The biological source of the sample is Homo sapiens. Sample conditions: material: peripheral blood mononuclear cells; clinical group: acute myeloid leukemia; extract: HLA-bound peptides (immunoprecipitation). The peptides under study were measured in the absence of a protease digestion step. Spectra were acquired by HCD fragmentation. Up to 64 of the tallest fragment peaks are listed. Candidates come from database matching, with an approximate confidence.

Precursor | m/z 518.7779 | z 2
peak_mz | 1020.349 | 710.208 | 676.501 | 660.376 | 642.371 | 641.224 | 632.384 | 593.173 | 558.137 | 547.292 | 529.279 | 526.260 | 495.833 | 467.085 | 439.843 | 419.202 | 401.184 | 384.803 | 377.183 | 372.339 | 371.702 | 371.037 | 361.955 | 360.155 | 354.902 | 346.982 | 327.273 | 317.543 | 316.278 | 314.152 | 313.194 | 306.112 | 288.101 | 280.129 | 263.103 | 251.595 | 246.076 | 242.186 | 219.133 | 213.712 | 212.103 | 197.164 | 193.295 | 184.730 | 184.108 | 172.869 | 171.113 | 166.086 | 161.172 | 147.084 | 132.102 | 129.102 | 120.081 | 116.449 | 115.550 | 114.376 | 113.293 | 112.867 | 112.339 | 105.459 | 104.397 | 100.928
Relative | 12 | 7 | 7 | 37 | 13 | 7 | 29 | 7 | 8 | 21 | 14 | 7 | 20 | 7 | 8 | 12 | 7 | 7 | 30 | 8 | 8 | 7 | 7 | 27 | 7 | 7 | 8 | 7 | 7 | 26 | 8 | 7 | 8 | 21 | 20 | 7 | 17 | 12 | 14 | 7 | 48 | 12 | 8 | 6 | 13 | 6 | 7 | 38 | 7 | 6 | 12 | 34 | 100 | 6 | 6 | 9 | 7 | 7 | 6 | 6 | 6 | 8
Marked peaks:
| m/z | ion |
|---|---|
| 120.081 | imm. F |
| 166.086 | y1 |
| 242.186 | b2 |
| 263.103 | y2-NH3 |
| 280.129 | y2 |
| 288.101 | int MSS-H2O |
| 306.112 | int MSS |
| 360.155 | y3-NH3 |
| 377.183 | y3 |
| 529.279 | b5-H2O |
| 547.292 | b5 |
| 632.384 | a6 |
| 642.371 | b6-H2O |
| 660.376 | b6 |
Candidate sequences:
- KLMSSLPNF	99%
Formula: C47H77N11O13S | Matched intensity: 44% | Protein's organism: Homo sapiens